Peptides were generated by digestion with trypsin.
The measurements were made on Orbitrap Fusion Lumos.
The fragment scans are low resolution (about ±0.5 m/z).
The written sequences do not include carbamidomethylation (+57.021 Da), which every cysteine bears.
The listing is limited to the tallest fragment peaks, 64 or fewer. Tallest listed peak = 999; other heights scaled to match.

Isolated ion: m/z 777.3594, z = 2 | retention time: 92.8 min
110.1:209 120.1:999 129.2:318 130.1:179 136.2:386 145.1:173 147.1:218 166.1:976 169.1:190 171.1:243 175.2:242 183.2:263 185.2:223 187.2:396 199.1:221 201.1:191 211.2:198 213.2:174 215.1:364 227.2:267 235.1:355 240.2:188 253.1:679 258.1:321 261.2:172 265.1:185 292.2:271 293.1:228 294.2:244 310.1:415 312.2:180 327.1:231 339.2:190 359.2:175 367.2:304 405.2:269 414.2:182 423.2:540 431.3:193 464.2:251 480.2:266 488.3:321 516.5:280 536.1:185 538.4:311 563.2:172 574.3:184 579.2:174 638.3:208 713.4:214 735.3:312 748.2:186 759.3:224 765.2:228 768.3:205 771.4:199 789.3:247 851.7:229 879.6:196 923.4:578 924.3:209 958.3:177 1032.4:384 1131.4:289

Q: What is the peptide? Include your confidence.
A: YEQDDNPLGVIGSF
Confidence in the match: very strong

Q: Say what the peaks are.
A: 120.1 = imm F, 166.1 = y(1), 235.1 = y(2)-H2O, 253.1 = y(2), 265.1 = a(2), 293.1 = b(2), 310.1 = y(3), 405.2 = y(4)-H2O, 423.2 = y(4), 536.1 = b(4), 579.2 = y(6), 748.2 = b(6)-NH3, 765.2 = b(6), 768.3 = parent-H2O++, 771.4 = y(8)-H2O, 789.3 = y(8), 958.3 = b(8)-NH3, 1032.4 = b(9), 1131.4 = b(10)